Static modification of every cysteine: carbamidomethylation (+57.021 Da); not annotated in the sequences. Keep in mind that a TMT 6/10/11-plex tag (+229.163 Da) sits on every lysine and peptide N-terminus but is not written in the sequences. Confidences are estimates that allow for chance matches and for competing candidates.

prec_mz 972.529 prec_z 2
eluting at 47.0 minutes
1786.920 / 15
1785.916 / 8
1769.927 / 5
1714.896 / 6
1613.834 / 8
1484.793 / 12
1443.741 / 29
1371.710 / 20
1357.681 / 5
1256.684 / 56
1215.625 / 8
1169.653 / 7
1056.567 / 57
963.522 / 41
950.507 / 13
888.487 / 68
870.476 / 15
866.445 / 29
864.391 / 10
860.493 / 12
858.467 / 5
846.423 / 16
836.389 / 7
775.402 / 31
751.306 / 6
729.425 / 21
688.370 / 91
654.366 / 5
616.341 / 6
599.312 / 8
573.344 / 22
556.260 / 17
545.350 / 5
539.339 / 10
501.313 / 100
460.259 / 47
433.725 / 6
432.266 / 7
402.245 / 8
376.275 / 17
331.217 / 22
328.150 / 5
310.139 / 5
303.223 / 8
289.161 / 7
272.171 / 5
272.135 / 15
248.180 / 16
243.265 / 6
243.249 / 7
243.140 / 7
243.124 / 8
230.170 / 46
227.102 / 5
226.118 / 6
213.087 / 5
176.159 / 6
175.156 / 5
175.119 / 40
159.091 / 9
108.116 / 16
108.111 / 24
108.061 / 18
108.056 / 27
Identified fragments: {"175.119": "y1", "230.170": "whole tag", "272.135": "y2-NH3", "289.161": "y2", "303.223": "a1", "310.139": "int(PTE-H2O)", "328.150": "int(PTE)", "331.217": "b1", "402.245": "y3", "432.266": "a2", "460.259": "b2", "501.313": "y4", "545.350": "a3", "556.260": "int(PTELD)", "573.344": "b3", "599.312": "y5-NH3", "616.341": "y5", "688.370": "b4", "729.425": "y6", "775.402": "b5", "858.467": "y7", "860.493": "a6", "870.476": "b6-H2O", "888.487": "b6", "963.522": "precursor-H2O++", "1056.567": "y9", "1169.653": "y10", "1215.625": "b9", "1256.684": "y11", "1371.710": "y12", "1443.741": "b11", "1484.793": "y13", "1613.834": "y14", "1769.927": "b14"}
Call: TEIDSLPTELDVINR 0.99
Modifications: only the fixed ones; Intensity explained: 73%; Bond coverage: 13 of 14; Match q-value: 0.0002; Protein match: Chaperone protein ClpB (clpB, A0ABX6NDD3); Location: 408-422; Measured neutral mass: 1943.043 Da

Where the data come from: The specimen is from Oceanidesulfovibrio marinus. Recorded for this sample: run type: fraction series; strain: CS1; material: cells. The digestion used trypsin. Acquisition details: instrument Q Exactive Plus, fragmentation HCD.